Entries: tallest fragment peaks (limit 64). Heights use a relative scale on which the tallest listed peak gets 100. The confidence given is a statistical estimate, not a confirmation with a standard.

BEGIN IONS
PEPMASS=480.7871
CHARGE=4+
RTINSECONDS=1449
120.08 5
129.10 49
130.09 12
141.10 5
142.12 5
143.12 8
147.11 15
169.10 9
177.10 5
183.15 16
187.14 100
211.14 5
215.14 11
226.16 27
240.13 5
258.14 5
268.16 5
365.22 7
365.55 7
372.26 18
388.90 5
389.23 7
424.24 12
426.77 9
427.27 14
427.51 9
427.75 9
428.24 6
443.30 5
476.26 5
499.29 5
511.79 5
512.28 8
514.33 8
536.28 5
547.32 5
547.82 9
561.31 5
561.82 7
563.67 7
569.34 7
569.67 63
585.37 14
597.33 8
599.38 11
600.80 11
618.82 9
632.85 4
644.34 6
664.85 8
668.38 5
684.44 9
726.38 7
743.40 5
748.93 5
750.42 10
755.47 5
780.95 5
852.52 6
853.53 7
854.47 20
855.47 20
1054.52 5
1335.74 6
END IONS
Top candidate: TIPITREEKPAVAAAPKK
Assignment confidence: 0.99
Other candidates: none
Modified residues: none | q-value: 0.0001 | Source protein: Alpha-crystallin B chain (Cryab, P23927) | Position in protein: 158-175 | Precursor neutral mass: 1919.119 Da
Peak annotations: y1-H2O at 129.10 | y1-NH3 at 130.09 | y1 at 147.11 | a2 at 187.14 | b2 at 215.14 | int AAP at 240.13 | int PAV at 268.16 | y3 at 372.26 | y9++ at 426.77 | y4 at 443.30 | y14+++ at 499.29 | y5 at 514.33 | y16+++ at 569.34 | y6 at 585.37 | int PITRE at 597.33 | b12++ at 668.38 | y7 at 684.44 | int PITREE at 726.38 | y8 at 755.47 | y9 at 852.52 | y9 13C at 853.53

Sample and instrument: Source organism: Mus musculus. Sample conditions: material: keratinocytes; genotype: Cre-inducible TurboID-MAP3K1 transgenic. Protease for the digest: trypsin. The instrument in this experiment was Orbitrap Eclipse; ions were fragmented by HCD.